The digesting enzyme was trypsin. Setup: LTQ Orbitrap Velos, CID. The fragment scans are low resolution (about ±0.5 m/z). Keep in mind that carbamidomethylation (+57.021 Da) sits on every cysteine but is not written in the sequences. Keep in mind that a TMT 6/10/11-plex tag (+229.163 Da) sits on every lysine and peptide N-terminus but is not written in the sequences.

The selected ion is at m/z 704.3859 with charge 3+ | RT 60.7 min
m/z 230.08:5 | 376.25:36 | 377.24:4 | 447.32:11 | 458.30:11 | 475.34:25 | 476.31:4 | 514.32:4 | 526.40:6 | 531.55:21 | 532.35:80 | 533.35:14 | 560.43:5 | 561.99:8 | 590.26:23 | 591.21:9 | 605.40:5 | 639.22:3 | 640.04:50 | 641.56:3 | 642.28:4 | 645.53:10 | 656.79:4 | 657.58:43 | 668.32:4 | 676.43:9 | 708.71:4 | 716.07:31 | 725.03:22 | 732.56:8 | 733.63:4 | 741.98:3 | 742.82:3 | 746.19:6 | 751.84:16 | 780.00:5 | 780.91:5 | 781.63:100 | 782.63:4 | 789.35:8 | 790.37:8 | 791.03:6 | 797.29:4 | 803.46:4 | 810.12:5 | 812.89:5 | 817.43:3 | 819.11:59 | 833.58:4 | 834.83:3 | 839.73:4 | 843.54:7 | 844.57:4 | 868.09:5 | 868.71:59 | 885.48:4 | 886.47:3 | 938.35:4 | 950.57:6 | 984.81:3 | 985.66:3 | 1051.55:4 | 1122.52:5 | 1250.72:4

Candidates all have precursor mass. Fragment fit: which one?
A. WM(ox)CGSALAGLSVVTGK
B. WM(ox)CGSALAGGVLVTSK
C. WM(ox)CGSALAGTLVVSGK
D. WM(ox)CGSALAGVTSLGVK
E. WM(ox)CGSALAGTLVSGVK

WM(ox)CGSALAGVTSLGVK, labeled D. Matched b and y fragment ions: 7 for A, 5 for B, 5 for C, 10 for D and 7 for E.

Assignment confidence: confident
Assignments:
m/z 376.25: y1
m/z 475.34: y2
m/z 532.35: y3
m/z 645.53: y4
m/z 732.56: y5
m/z 833.58: y6
m/z 938.35: b6
m/z 1051.55: b7
m/z 1122.52: b8
m/z 561.99: b8++
m/z 590.26: b9++
m/z 640.04: b10++
m/z 790.37: b13++
m/z 819.11: b14++
m/z 868.71: b15++
m/z 458.30: y2-NH3
m/z 514.32: y3-H2O
m/z 657.58: y12-H2O++
m/z 725.03: b12-H2O++
m/z 781.63: b13-H2O++
m/z 377.24: y1 iso1
m/z 476.31: y2 iso1
m/z 533.35: y3 iso1
m/z 733.63: y5 iso1